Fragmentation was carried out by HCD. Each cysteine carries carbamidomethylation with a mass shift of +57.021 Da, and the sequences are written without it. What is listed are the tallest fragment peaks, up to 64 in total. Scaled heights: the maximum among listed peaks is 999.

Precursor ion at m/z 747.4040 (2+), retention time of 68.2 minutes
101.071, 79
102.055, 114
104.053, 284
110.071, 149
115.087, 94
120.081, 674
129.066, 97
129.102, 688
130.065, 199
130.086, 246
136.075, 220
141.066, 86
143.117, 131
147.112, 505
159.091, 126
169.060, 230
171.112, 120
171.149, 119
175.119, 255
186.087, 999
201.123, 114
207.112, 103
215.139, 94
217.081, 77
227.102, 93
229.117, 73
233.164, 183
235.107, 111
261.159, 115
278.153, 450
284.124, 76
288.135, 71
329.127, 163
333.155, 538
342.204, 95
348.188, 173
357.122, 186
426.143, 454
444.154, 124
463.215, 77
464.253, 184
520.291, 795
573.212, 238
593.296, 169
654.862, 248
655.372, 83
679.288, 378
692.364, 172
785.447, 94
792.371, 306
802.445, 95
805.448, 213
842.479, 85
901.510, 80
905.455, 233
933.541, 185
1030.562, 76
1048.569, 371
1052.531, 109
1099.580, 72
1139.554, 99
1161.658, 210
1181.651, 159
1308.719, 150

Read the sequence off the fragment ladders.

Precursor m/z 747.4040 at 2+ works out to 1492.793 Da neutral mass.

Starting from water plus a proton (19.018), the y series reads from the C-terminus:
y1 147.112: +128.094 = K
y2 278.153: +131.041 = M
y4 464.253: +186.100 = tentatively S + V, order unknown
y5 593.296: +129.043 = E
y6 692.364: +99.068 = V
y7 805.448: +113.084 = L/I
y8 933.541: +128.093 = K
y9 1048.569: +115.028 = D
y10 1161.658: +113.089 = L/I
y11 1308.719: +147.061 = F
Beyond the last y ion, up to the whole peptide (MH+): 185.08 = tentatively A + N, or G + Q, order unknown

b ions in order from the N-terminus, measured from a proton (1.007):
b2 186.087: +185.080 = tentatively A + N, or G + Q, order unknown
b3 333.155: +147.068 = F
b ion 802.445: +469.290 = unidentified residues
b ion 901.510: +99.065 = V
b ion 1030.562: +129.052 = E

What the steps support is [gap 185.080]FLDKLVE[gap 186.100]MK; they leave the rest open. Read L as L or I.

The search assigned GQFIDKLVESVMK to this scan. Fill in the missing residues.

185.080 Da is GQ, whose residues add up to 185.080.
186.100 Da is SV, whose residues add up to 186.100.
Its calculated mass is 1492.796 Da, and the precursor gives 1492.793.

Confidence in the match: almost certain
Peak labels: Q immonium (101.071); E immonium (102.055); M immonium (104.053); F immonium (120.081); y1-18 (129.102); y1-17 (130.086); y1 (147.112); b2-17 (169.060); b2 (186.087); internal ID-28 (201.123); internal ES (217.081); internal ID (229.117); internal FI-28 (233.164); internal FI (261.159); y2 (278.153); b3 (333.155); internal LVE (342.204); y4 (464.253); y5 (593.296); y11^2 (654.862); y6 (692.364); b7 (802.445); y7 (805.448); b8 (901.510); y8 (933.541); b9 (1030.562); y9 (1048.569); b10-18 (1099.580); y10 (1161.658); y11 (1308.719)